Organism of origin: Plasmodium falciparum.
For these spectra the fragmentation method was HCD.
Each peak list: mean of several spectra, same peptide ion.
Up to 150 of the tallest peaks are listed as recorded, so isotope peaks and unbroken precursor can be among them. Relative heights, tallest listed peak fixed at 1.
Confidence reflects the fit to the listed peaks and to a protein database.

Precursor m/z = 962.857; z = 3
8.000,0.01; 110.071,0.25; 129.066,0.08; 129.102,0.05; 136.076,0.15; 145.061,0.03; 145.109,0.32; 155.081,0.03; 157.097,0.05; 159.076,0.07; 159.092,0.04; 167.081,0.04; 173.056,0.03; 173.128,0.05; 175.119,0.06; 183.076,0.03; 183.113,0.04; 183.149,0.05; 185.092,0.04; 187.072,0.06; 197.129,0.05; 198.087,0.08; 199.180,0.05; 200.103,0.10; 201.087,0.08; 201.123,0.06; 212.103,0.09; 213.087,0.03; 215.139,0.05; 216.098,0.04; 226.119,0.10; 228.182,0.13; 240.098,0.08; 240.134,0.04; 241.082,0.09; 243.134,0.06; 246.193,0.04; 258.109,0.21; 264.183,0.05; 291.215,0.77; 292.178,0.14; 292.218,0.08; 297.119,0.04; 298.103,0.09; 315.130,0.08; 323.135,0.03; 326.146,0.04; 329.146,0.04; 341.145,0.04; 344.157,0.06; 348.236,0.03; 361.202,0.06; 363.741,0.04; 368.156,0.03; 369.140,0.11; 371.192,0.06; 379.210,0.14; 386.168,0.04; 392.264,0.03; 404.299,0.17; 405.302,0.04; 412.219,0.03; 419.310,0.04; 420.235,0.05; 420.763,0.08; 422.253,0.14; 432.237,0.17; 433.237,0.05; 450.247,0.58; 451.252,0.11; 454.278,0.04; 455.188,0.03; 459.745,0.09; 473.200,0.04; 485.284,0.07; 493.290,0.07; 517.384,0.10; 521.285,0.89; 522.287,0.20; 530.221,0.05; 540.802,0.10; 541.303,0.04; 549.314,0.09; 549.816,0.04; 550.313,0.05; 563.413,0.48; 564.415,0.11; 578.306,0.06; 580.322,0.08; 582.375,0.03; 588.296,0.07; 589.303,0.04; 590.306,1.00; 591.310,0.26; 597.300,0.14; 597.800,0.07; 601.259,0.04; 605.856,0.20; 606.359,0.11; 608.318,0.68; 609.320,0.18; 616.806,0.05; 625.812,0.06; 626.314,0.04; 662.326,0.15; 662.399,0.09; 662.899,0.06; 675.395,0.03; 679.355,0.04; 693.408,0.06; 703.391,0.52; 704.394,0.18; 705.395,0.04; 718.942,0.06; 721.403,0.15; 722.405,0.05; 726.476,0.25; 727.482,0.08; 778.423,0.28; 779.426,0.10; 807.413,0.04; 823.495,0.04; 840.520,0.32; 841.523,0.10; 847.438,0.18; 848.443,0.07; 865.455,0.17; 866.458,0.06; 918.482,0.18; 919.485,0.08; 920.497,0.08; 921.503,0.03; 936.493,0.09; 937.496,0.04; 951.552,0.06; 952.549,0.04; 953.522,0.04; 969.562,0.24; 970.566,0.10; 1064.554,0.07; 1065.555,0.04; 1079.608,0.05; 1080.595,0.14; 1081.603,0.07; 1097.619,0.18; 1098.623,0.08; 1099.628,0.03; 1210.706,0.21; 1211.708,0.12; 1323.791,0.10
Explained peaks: b5-H2O = 590.306, b4 = 521.285, y1 = 291.215, b5 = 608.318, b3 = 450.247, b6-H2O = 703.391, y2 = 563.413, intact tag = 145.109, y4 = 840.520, b7 = 778.423, b5-H2O+i = 591.310, y3 = 726.476, y5 = 969.562, internal QE = 258.109, y7 = 1210.706, b4+i = 522.287, y7^2 = 605.856, y6 = 1097.619, b6-H2O+i = 704.394, b9-H2O = 918.482, b5+i = 609.320, b8-H2O = 847.438, b3-H2O = 432.237, b8 = 865.455, b6 = 721.403, immonium Y = 136.076, b2 = 379.210, y6-NH3 = 1080.595, a3 = 422.253, b1 = 292.178, y7+i = 1211.708, b3+i = 451.252, y7^2+i = 606.359, y2+i = 564.415, b7+i = 779.426, y6-NH3^2 = 540.802, y4+i = 841.523, internal AQ = 200.103, y8 = 1323.791, y5+i = 970.566, y6^2 = 549.314, y8^2 = 662.399, b9 = 936.493, internal AE = 201.087, internal QEG = 315.130, a5 = 580.322, internal GA = 129.066, y1+i = 292.218, internal GSA-H2O = 198.087, y6+i = 1098.623, y4^2 = 420.763, internal QE-H2O = 240.098, b9-H2O+i = 919.485, b9-H2O+2i = 920.497, y3+i = 727.482, a4 = 493.290, y6-NH3+i = 1081.603, b8-H2O+i = 848.443, b10 = 1064.554, internal SA = 159.076, y5^2 = 485.284, b2-H2O = 361.202, internal EL = 243.134, b8+i = 866.458, y5-H2O = 951.552, internal GSAQ = 344.157, a6 = 693.408, internal SI = 201.123, y8^2+i = 662.899, y9^2 = 718.942, internal EG = 187.072, internal LQE = 371.192, y6-H2O = 1079.608, b6+i = 722.405, internal NYK(+144.10) = 550.313, a1 = 264.183, b3-H2O+i = 433.237, internal SI-CO = 173.128, internal EL-CO = 215.139, internal AQE = 329.146, internal AQEG = 386.168, y5-H2O+i = 952.549, internal QEG-H2O = 297.119, y6^2+i = 549.816, y3^2 = 363.741, y4-NH3 = 823.495, internal GSA = 216.098, y6-NH3^2+i = 541.303, internal ENYK(+144.10) = 679.355, b9+i = 937.496, b10+i = 1065.555, b6-H2O+2i = 705.395, internal SI-H2O = 183.113, internal GS = 145.061, b9-H2O+3i = 921.503, y6+2i = 1099.628, internal AE-H2O = 183.076
Peptide: (+144.10)-FSAASIGSAQEGAELLLQENYK(+144.10)K(+144.10)
Estimated probability: 99%
Matched intensity: 81%
Backbone bonds with an ion: 19 of 22